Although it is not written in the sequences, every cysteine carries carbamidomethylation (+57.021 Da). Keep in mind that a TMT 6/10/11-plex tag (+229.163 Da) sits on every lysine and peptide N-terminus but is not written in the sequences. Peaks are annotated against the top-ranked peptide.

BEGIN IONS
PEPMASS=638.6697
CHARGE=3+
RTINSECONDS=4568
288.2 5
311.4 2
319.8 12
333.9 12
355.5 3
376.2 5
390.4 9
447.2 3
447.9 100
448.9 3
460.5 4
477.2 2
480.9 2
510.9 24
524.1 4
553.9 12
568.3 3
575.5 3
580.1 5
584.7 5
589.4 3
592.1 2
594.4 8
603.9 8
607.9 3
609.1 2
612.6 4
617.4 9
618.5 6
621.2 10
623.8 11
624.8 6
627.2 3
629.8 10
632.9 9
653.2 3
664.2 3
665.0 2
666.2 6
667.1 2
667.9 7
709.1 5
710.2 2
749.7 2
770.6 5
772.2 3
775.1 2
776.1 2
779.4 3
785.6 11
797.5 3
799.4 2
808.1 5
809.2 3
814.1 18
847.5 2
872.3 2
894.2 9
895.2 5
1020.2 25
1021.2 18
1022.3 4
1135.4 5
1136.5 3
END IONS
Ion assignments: 580.1 y4; 709.1 y5; 808.1 y6; 1020.2 y8; 510.9 y8++; 1135.4 y9; 568.3 y9++; 666.2 b3; 333.9 b3++; 779.4 b4; 390.4 b4++; 894.2 b5; 447.9 b5++; 553.9 b7++; 814.1 b11++; 632.9 p-H2O+++; 667.1 b3 iso1; 710.2 y5 iso1; 809.2 y6 iso1; 895.2 b5 iso1; 1021.2 y8 iso1; 1136.5 y9 iso1
Sequence: LWHLDPDVEYEIR
How sure: high
Alternative assignments: nothing close
Molecular formula: C86[13C]4H133N20[15N]O25
Error: -0.7 ppm
Explained intensity: 60%
Cleavages seen: 7 of 12
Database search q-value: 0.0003
Protein's organism: Mus musculus
Order taken from the database: L1-H3, P6-D7, Y10-E11, I12-R13

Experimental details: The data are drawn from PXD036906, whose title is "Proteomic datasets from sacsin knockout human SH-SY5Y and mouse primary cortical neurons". Organism: Mus musculus. Cleavage enzyme: trypsin. The fragments were produced by CID. Fragment masses are of low resolution, good to about 0.5 m/z.